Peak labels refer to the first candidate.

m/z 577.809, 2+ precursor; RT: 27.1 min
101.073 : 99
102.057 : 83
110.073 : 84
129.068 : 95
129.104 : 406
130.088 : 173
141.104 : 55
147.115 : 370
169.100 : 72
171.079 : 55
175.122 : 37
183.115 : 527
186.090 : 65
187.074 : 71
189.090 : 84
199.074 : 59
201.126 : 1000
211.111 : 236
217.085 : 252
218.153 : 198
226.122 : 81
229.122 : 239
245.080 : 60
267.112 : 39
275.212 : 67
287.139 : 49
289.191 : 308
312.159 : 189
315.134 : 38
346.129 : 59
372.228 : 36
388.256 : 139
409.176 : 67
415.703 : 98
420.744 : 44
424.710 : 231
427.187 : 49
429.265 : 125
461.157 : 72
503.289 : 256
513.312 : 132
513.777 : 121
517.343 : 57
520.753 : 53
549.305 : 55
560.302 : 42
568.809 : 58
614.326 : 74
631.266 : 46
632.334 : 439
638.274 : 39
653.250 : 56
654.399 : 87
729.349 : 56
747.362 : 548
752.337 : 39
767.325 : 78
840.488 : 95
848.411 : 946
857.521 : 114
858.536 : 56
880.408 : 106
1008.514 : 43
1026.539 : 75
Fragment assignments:
147.115: y1 +K
275.212: y2 +K
517.343: y4 +EL
654.399: y5 +H
840.488: y6 +W
420.744: y6^2
1026.539: y8 +GE
513.777: y8^2
549.305: y9^2 +A
129.068: b2 +GA
186.090: b3 +G
315.134: b4 +E
638.274: b6 +WH
767.325: b7 +E
880.408: b8 +L
1008.514: b9 +K
129.104: y1-18
130.088: y1-17
101.073: a2
287.139: a4
568.809: parent-18^2
102.057: imm. E
110.073: imm. H
Suggested sequence: GAGEWHELKK, very strong
PTMs: none
Calculated monoisotopic mass: 1153.5880 Da
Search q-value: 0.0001
Observed mass: 1153.603 Da
Residues the ladder does not order: none

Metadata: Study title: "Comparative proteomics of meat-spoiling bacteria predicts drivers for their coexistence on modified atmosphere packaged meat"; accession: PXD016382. Sample conditions: material: bacterial cells; medium: meat simulation medium; time: exponential growth phase. The sample was digested using trypsin. Precursors were fragmented using HCD; instrument: Q Exactive HF-X.